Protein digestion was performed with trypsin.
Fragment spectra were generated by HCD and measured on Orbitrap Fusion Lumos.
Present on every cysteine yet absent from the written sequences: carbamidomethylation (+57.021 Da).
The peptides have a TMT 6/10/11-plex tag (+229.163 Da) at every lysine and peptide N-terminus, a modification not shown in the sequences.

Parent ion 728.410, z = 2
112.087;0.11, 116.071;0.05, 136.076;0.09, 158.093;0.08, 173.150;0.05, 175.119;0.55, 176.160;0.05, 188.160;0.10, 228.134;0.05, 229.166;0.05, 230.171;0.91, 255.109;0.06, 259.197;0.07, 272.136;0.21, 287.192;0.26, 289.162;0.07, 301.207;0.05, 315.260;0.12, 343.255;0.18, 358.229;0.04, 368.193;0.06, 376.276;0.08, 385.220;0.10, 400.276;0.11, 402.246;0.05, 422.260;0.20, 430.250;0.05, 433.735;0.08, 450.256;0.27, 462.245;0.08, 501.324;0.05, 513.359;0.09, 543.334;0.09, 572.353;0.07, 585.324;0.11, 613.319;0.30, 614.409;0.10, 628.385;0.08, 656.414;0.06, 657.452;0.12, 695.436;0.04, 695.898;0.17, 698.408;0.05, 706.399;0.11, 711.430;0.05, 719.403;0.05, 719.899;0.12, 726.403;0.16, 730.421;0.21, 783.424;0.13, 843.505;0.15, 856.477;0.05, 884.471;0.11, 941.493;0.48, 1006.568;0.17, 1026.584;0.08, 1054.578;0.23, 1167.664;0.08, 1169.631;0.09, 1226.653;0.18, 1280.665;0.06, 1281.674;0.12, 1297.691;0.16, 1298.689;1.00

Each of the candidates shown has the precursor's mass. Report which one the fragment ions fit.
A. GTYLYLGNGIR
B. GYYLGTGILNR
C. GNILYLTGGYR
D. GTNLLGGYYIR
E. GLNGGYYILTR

Option B, GYYLGTGILNR.

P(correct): 0.99
Peaks accounted for:
mz,ion
112.087,Imm-R-NH3
136.076,Imm-Y
158.093,y1-NH3
175.119,y1
228.134,internal LN
230.171,whole tag
259.197,a1
272.136,y2-NH3
287.192,b1
289.162,y2
385.220,y3-NH3
402.246,y3
422.260,y8++
450.256,b2
572.353,y5
585.324,y10++
613.319,b3
698.408,a4
719.403,parent-H2O++
719.899,parent-NH3++
726.403,b4
730.421,y7
783.424,b5
843.505,y8
856.477,a6
884.471,b6
941.493,b7
1006.568,y9
1026.584,a8
1054.578,b8
1167.664,b9
1169.631,y10